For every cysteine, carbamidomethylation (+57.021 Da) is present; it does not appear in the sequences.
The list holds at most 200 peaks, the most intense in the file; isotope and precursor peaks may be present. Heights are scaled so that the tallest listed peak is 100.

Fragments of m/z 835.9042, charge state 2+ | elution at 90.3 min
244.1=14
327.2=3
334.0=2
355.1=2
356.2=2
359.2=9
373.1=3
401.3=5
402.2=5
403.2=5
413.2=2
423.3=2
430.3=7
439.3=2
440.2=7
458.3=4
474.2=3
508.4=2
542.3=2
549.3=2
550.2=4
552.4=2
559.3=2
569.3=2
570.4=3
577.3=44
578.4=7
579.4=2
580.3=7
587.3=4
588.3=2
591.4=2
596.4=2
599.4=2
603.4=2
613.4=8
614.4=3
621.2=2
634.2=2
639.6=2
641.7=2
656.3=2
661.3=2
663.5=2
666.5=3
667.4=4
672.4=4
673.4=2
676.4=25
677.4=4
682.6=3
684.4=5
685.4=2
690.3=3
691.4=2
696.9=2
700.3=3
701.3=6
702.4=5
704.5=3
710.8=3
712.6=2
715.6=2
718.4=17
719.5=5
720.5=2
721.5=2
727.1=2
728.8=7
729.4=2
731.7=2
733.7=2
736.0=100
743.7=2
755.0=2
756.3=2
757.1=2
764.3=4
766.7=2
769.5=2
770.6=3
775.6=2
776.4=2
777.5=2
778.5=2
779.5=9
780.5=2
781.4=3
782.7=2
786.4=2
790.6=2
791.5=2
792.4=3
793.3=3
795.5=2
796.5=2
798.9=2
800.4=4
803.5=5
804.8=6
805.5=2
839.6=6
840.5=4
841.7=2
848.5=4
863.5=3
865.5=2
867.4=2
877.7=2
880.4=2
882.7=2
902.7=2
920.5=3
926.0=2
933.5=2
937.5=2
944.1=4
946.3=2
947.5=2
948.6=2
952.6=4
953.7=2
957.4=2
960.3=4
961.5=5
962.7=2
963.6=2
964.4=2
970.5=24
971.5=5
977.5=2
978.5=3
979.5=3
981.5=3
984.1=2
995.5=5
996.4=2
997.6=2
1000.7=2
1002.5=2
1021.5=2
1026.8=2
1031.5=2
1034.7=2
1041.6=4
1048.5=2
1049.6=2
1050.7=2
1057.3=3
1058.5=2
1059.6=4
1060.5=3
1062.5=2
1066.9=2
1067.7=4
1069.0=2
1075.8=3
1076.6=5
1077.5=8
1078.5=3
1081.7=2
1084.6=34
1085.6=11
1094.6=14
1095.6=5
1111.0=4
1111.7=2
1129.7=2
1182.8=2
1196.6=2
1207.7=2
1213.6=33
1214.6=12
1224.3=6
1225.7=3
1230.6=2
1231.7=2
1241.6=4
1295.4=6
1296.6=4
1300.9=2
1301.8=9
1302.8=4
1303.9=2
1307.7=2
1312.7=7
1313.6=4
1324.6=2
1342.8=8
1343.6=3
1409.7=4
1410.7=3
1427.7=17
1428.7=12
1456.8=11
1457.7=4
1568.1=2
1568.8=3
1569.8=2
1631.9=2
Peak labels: 244.1 (y2+ +PK); 359.2 (y3+ +D); 577.3 (y5+ +FA); 676.4 (y6+ +V); 970.5 (y8+ +FF); 1084.6 (y9+ +N); 1213.6 (y10+ +E); 1342.8 (y11+ +E); 1456.8 (y12+ +N); 779.5 (y13++ +T); 458.3 (b4+); 587.3 (b5+ +E); 701.3 (b6+ +N); 848.5 (b7+ +F); 995.5 (b8+ +F); 1094.6 (b9+ +V); 1241.6 (b10+ +F); 1312.7 (b11+ +A); 1427.7 (b12+ +D); 805.5 (y7-H2O+); 952.6 (y8-H2O+); 440.2 (b4-H2O+); 569.3 (b5-H2O+); 978.5 (b8-NH3+); 1076.6 (b9-H2O+); 1077.5 (b9-NH3+); 1409.7 (b12-H2O+); 578.4 (y5+ isotope); 677.4 (y6+ isotope); 953.7 (y8-H2O+ isotope); 971.5 (y8+ isotope); 996.4 (b8+ isotope); 1078.5 (b9-NH3+ isotope); 1085.6 (y9+ isotope); 1095.6 (b9+ isotope); 1214.6 (y10+ isotope); 1313.6 (b11+ isotope); 1343.6 (y11+ isotope); 1428.7 (b12+ isotope); 1457.7 (y12+ isotope)
Possible identities:
- ITNEENFFVFADPK | 99%
Elemental formula: C78H111N17O24
Backbone bonds with an ion: 12 of 13
Observed mass: 1669.794 Da
Order not fixed by the main ion series: P13-K14

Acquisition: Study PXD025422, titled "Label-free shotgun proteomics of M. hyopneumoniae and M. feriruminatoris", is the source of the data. The study's record names Mesomycoplasma hyopneumoniae 232 and Mycoplasma feriruminatoris. Washed cell pellets lysed in urea or SDS (FASP) buffer, reduced, alkylated, digested with Lys-C then trypsin, C18 desalted; nanoLC C18 120 min gradient on LTQ-Orbitrap Velos Pro, positive DDA top-20 CID. Sample conditions: strain: 232; material: cells; medium: Hayflick medium without glucose with 0.5% sodium pyruvate; time: 48 h growth. The proteins had been digested by trypsin. Instrument: LTQ Orbitrap Velos, CID. Fragments were measured at unit resolution, so match them within 0.5 m/z.